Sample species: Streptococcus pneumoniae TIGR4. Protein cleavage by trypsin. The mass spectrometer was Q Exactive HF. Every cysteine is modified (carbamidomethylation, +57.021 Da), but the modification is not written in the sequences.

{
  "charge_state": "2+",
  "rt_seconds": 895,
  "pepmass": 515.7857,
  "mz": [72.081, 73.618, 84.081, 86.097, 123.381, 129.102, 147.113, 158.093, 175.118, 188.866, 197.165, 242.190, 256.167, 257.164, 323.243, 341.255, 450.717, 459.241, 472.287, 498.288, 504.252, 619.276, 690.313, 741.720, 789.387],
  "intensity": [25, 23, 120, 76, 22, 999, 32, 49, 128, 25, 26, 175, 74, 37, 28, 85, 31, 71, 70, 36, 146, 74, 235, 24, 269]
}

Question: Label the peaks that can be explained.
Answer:
| m/z | ion |
|---|---|
| 175.118 | y1 +R |
| 504.252 | y5 |
| 619.276 | y6 +D |
| 690.313 | y7 +A |
| 789.387 | y8 +V |
| 459.241 | y9(2+) +K |
| 242.190 | b2 +LK |
| 341.255 | b3 +V |
| 158.093 | y1-17 |
| 323.243 | b3-18 |
| 72.081 | immonium V |
| 84.081 | immonium K-17 |
| 86.097 | immonium L/I |

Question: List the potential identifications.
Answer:
#1 LKVADNSGAR (confidence 99%)

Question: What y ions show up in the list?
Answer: y1, y5, y6, y7, y8 and y9.

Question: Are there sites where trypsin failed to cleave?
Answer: 1, namely after K2.